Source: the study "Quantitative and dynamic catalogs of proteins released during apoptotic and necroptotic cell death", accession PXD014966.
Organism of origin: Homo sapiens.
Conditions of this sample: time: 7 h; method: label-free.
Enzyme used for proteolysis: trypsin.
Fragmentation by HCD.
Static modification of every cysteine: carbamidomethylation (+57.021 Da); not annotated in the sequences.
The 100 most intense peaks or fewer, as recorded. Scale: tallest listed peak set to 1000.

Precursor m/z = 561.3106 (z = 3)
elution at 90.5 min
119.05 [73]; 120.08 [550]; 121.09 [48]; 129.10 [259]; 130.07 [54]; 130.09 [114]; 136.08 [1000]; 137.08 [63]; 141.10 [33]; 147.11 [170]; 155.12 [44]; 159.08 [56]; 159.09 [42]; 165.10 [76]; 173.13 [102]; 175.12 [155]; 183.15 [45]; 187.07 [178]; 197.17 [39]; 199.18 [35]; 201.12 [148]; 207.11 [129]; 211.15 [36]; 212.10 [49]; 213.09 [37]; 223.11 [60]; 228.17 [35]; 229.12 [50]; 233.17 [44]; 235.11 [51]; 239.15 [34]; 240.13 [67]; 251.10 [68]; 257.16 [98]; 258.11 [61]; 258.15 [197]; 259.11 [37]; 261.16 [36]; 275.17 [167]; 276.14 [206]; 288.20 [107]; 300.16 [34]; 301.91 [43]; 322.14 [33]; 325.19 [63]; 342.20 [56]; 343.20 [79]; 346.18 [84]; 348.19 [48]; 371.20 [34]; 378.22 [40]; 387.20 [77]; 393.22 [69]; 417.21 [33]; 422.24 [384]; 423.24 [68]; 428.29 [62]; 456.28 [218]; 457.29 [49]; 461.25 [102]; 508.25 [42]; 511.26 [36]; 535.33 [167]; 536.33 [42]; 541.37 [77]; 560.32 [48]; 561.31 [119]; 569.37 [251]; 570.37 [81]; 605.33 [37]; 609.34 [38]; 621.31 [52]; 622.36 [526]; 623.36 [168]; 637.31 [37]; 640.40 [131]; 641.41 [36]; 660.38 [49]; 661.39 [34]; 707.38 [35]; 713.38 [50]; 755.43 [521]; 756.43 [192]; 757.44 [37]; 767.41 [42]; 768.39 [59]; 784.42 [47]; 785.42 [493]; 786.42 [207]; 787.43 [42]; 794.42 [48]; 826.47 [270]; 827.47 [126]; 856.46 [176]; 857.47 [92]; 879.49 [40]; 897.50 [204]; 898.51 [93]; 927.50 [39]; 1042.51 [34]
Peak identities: immonium F at 120.08; immonium F isotope at 121.09; y1-H2O at 129.10; y1-NH3 at 130.09; immonium Y at 136.08; immonium Y isotope at 137.08; y1 at 147.11; internal AD-CO at 159.08; internal SI-CO at 173.13; internal AD at 187.07; internal SI at 201.12; internal AY-CO at 207.11; b2-NH3 at 211.15; internal YS-CO at 223.11; b2 at 228.17; internal DI at 229.12; internal IF-CO at 233.17; internal AY at 235.11; internal YS at 251.10; y2-H2O at 257.16; internal ADA at 258.11; y2-NH3 at 258.15; internal IF at 261.16; y2 at 275.17; internal FQ at 276.14; internal IAD at 300.16; internal AYS at 322.14; b3-H2O at 325.19; internal DII at 342.20; b3 at 343.20; internal SIF at 348.19; internal IADA at 371.20; b7 2+ at 378.22; y6 2+ at 393.22; y3 at 422.24; y3 isotope at 423.24; a4 at 428.29; b4 at 456.28; b4 isotope at 457.29; internal YSIF at 511.26; y4 at 535.33; y4 isotope at 536.33; a5 at 541.37; precursor 3+ at 561.31; b5 at 569.37; b5 isotope at 570.37; y5-NH3 at 605.33; y5 at 622.36; y5 isotope at 623.36; b6 at 640.40; b6 isotope at 641.41; b7 at 755.43; b7 isotope at 756.43; b7 2nd isotope at 757.44; y6-H2O at 767.41; y6-NH3 at 768.39; y6 at 785.42; y6 isotope at 786.42; y6 2nd isotope at 787.43; b8 at 826.47; b8 isotope at 827.47; y7 at 856.46; y7 isotope at 857.47; b9-H2O at 879.49; b9 at 897.50; b9 isotope at 898.51; y8 at 927.50; y9 at 1042.51
Best match: KVDIIADAAYSIFQK
How sure: secure
Elemental formula: C78H124N18O23; Mass error: +0.8 ppm; Intensity explained: 84%; Protein match: Hydroxysteroid dehydrogenase-like protein 2 (HSDL2, Q6YN16); Neutral mass: 1680.910 Da; Order not fixed by the main ion series: K1-V2